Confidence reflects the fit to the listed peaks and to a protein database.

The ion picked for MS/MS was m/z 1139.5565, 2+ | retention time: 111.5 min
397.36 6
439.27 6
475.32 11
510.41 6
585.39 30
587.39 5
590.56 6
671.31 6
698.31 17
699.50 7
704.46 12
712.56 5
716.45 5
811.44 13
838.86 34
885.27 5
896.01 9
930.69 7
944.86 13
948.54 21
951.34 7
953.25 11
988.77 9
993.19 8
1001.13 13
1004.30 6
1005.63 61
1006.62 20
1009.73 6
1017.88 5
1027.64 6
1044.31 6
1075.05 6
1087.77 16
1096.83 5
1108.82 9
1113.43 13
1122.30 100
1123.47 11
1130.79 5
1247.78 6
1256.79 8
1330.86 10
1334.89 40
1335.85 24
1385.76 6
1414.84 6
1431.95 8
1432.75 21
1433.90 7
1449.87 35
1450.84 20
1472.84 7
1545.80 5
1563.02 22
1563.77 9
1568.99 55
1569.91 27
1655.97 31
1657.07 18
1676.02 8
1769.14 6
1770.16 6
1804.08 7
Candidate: EMLNDLIDSNKGPFNDNTIK (99%)
Modified residues: none; Calculated monoisotopic mass: 2277.0947 Da; Precursor error: +1.6 ppm; Cleavages seen: 13 of 19; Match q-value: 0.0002; Organism: Staphylococcus aureus; Residues whose order the peaks leave open: E1-M2, N10-K11, P13-F14, N17-K20
Peak identities:
| m/z | ion |
|---|---|
| 475.32 | y4 |
| 585.39 | b5-H2O |
| 590.56 | y5 |
| 698.31 | b6-H2O |
| 704.46 | y6 |
| 716.45 | b6 |
| 811.44 | b7-H2O |
| 838.86 | y15++ |
| 896.01 | y16++ |
| 930.69 | y8-H2O |
| 948.54 | y8 |
| 953.25 | y17++ |
| 1005.63 | y9 |
| 1006.62 | y9 13C |
| 1009.73 | y18++ |
| 1130.79 | precursor-H2O++ |
| 1247.78 | y11 |
| 1256.79 | b11-NH3 |
| 1330.86 | b12 |
| 1334.89 | y12 |
| 1335.85 | y12 13C |
| 1431.95 | y13-H2O |
| 1432.75 | y13-NH3 |
| 1433.90 | y13-NH3 13C |
| 1449.87 | y13 |
| 1450.84 | y13 13C |
| 1545.80 | y14-NH3 |
| 1563.02 | y14 |
| 1676.02 | y15 |
| 1804.08 | b16 |

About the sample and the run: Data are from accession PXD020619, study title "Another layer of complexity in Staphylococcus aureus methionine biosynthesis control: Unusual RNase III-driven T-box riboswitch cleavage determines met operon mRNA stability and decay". Taxon: Staphylococcus aureus subsp. aureus str. Newman. enzyme=trypsin. The data were collected using CID fragmentation. Fragment m/z values are accurate only to about 0.5.